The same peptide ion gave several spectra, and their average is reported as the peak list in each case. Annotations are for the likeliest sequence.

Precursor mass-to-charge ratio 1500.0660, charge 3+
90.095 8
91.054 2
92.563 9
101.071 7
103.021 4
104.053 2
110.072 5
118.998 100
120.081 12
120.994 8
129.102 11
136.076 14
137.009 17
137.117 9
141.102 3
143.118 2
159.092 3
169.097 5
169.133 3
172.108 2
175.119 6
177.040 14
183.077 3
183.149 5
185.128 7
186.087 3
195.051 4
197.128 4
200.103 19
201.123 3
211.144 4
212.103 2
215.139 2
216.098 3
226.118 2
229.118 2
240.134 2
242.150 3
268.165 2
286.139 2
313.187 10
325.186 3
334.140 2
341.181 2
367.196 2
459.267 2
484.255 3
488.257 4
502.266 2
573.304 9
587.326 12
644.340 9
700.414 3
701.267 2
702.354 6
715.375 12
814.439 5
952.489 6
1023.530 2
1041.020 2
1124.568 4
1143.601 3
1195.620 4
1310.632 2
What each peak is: 175.119 y1 +R, 488.257 y4 +GQQ, 587.326 y5 +V, 702.354 y6 +D, 952.489 y8 +HL, 1023.530 y9 +A, 1124.568 y10 +T, 1195.620 y11 +A, 1310.632 y12 +D, 1041.020 y19(2+), 200.103 b2 +AQ, 313.187 b3 +L, 183.077 b2-17, 367.196 b4-17, 172.108 a2, 334.140 internal TTM, 101.071 Q immonium, 104.053 M immonium, 110.072 H immonium
Possible sequences:
1) AQLASMGLNTASVAGMNLLADDACVPLTTMVQDATAHLDVGQQR (90%)
Modifications: none
Chemical formula: C187H313N55O65S4
Calculated mass: 4497.1760 Da
Matched intensity: 23%
Bonds covered: 12 of 43
From protein: Outer membrane usher protein FimD (fimD, P30130)
Position in protein: 112-155
Taxon: Escherichia coli

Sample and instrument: The sample comes from Escherichia coli. Fragmented using HCD.